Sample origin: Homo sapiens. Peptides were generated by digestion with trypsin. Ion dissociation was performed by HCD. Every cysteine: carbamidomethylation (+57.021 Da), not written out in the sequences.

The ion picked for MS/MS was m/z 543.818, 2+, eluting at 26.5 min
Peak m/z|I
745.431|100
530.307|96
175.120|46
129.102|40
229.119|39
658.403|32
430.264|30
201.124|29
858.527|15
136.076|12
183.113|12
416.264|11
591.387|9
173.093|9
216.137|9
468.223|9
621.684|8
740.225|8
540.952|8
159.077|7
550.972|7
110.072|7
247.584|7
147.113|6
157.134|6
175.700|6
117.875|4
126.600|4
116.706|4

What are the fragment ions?
175.120 y_1 | 201.124 a_2 | 216.137 SK internal | 229.119 b_2 | 416.264 y_3 | 530.307 y_4 | 658.403 y_5 | 745.431 y_6 | 858.527 y_7

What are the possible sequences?
LDLSKNQIR - very strong, 99%

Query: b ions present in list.
b2.

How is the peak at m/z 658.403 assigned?
At m/z 658.403: y_5, corresponding to the last 5 residues (KNQIR), charge 1+.

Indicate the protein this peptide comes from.
Toll-like receptor 5 (TLR5, O60602), residues 150 to 158.